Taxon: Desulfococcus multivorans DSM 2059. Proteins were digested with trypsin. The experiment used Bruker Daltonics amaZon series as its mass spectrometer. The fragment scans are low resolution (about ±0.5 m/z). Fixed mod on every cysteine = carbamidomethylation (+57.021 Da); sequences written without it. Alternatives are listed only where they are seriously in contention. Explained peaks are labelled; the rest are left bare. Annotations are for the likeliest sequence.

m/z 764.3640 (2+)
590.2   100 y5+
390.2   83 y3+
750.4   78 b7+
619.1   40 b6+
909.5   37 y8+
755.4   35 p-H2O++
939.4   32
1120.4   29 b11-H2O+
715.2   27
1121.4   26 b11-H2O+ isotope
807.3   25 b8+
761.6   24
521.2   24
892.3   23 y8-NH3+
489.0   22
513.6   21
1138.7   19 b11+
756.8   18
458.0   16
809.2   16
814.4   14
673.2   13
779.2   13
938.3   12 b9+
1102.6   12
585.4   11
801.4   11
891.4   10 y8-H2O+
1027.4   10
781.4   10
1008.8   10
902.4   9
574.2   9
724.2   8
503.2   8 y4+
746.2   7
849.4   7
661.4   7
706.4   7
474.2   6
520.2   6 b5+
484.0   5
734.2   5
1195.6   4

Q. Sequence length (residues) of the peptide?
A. 14 residues long.

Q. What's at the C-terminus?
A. Residue: lysine (K).

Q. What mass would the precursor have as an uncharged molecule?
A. 1526.713 Da [(m/z − 1.00728) × 2].

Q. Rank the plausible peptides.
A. GFEDAVMGMSLNEK, very high

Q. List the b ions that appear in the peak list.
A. b5, b6, b7, b8, b9 and b11.

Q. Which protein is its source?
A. Peptidyl-prolyl cis-trans isomerase (dsmv_1557, S7V7D4), residues 46 to 59.

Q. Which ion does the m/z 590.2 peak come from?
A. The m/z 590.2 peak is y5+, meaning the last 5 residues (SLNEK), charge 1+.